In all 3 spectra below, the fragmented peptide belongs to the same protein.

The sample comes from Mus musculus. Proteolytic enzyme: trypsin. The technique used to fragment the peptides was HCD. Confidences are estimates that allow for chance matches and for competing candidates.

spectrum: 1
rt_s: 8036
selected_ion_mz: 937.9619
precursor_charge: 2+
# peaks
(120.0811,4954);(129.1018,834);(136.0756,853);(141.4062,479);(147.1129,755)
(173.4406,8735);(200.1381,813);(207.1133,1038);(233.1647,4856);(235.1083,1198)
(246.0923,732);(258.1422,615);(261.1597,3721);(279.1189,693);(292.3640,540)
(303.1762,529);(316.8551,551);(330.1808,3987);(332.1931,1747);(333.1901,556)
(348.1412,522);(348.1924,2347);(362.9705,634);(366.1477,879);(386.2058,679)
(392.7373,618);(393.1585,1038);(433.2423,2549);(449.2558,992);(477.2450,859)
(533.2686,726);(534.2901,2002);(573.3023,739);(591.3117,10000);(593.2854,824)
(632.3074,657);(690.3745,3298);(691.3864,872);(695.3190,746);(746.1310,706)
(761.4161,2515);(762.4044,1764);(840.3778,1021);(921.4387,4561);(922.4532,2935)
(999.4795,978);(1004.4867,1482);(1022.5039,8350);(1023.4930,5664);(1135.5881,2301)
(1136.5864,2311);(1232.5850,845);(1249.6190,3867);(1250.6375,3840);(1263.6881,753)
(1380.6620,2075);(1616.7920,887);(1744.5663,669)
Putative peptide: FLSFMNLTC[+57.0215]AVGTTGQK (0.99)
Assigned peaks: Imm-F = 120.0811, y1-18 = 129.1018, y1 = 147.1129, internal SF-28 = 207.1133, a2 = 233.1647, internal SF = 235.1083, internal MN = 246.0923, y2-17 = 258.1422, b2 = 261.1597, internal FM = 279.1189, b3-18 = 330.1808, y3 = 332.1931, b3 = 348.1924, internal SFM = 366.1477, internal FMN = 393.1585, y4 = 433.2423, b4-18 = 477.2450, y5 = 534.2901, y6-18 = 573.3023, y6 = 591.3117, y7 = 690.3745, y8 = 761.4161, y9 = 921.4387, y10-18 = 1004.4867, y10 = 1022.5039, y11 = 1135.5881, y11 iso1 = 1136.5864, y12-17 = 1232.5850, y12 = 1249.6190, y13 = 1380.6620

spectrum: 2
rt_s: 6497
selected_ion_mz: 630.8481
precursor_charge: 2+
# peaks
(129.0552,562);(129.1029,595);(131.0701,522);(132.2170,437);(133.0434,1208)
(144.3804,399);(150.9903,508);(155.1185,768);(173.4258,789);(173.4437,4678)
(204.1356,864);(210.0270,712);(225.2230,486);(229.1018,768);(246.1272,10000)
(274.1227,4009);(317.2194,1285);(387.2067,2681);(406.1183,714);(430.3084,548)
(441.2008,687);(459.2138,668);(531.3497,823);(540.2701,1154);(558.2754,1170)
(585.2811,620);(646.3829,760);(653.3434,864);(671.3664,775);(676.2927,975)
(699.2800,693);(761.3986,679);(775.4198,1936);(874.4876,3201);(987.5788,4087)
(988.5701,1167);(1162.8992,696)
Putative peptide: C[+57.0215]LLVEDTLIGK (0.99)
Assigned peaks: y1-18 = 129.1029, a1 = 133.0434, y2 = 204.1356, a2 = 246.1272, b2 = 274.1227, y3 = 317.2194, b3 = 387.2067, y4 = 430.3084, y5 = 531.3497, y6 = 646.3829, y7 = 775.4198, y8 = 874.4876, y9 = 987.5788

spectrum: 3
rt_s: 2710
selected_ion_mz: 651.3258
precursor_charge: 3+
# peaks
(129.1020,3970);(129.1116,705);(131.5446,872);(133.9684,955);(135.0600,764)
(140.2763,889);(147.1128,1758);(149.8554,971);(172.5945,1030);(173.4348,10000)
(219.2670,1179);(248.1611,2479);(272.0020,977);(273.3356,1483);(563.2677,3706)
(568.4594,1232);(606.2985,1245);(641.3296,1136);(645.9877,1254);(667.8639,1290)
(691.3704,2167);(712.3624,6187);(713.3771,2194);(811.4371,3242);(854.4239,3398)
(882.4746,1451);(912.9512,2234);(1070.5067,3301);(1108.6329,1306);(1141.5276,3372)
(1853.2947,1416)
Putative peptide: KPNAETAVASEYKADETK (0.99)
Assigned peaks: y1-18 = 129.1020, y1 = 147.1128, y2 = 248.1611, y5 = 563.2677, b6 = 641.3296, y6 = 691.3704, b7 = 712.3624, b8 = 811.4371, y7 = 854.4239, b9 = 882.4746, y9 = 1070.5067, y10 = 1141.5276

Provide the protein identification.
Wings apart-like protein homolog (Wapl, Q65Z40).

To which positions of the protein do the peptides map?
CLLVEDTLIGK (133-143), KPNAETAVASEYKADETK (193-210), FLSFMNLTCAVGTTGQK (1172-1188).

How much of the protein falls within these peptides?
46 of 1200 residues (4%).